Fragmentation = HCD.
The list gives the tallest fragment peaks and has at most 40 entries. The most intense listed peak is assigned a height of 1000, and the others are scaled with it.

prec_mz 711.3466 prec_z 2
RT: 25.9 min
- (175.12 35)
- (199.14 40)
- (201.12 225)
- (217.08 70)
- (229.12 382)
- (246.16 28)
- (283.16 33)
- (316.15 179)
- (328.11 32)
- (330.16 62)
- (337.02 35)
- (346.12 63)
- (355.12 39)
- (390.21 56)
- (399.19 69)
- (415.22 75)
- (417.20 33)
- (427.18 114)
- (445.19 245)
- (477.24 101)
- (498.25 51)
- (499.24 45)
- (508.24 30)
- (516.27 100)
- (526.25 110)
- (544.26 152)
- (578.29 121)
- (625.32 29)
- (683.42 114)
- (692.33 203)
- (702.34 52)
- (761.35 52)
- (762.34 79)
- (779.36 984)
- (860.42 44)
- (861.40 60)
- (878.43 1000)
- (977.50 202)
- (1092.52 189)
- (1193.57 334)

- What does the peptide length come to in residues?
  14 residues long.

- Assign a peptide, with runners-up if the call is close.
  #1 VETDVVSNTSGSAR (prob. 0.99)

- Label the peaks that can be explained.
  y9 878.43, y8 779.36, b2 229.12, y12 1193.57, b4 445.19, a2 201.12, y7 692.33, y10 977.50, y11 1092.52, int. TDV 316.15, b5 544.26, y6 578.29, b4-H2O 427.18, b5-H2O 526.25, y5 477.24, a5 516.27, y8-NH3 762.34, int. TDVV 415.22, int. TD 217.08, int. ETD 346.12, b3 330.16, y9-NH3 861.40, y4 390.21, precursor-H2O^2+ 702.34, y8-H2O 761.35, y9-H2O 860.42, int. VV 199.14, y1 175.12, a4 417.20, int. ETD-H2O 328.11, b6-H2O 625.32, y2 246.16

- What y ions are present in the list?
  y1, y2, y4, y5, y6, y7, y8, y9, y10, y11 and y12.